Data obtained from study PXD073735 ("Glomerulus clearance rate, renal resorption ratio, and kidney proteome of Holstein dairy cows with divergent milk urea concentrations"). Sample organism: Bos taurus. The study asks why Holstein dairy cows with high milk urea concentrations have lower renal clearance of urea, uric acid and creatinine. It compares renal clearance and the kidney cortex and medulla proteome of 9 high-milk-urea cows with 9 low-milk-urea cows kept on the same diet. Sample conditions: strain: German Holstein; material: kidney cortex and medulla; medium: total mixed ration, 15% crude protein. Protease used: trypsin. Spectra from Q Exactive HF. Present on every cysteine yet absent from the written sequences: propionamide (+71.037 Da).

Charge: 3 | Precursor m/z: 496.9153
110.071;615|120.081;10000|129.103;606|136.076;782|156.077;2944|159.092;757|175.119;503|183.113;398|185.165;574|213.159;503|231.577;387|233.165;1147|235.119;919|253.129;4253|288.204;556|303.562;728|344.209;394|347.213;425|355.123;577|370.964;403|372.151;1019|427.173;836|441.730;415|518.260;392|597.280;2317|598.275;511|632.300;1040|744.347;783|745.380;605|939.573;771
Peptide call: FIQENIFGICPH
Confidence: 99%
Modifications: only the fixed ones | Elemental formula: C69H101N17O18S | Theoretical neutral mass: 1487.7231 Da | Explained intensity: 74% | Backbone bonds with an ion: 7 of 11 | From protein: Protein disulfide-isomerase A3 (PDIA3, P38657) | Organism: Bos taurus | Neutral mass: 1487.724 Da
Peak assignments: 110.071 immonium H | 120.081 immonium F | 156.077 y1 | 233.165 a2 | 235.119 y2-H2O | 253.129 y2 | 372.151 int. QEN | 427.173 y3 | 518.260 b4 | 597.280 y5 | 632.300 b5 | 744.347 y6 | 745.380 b6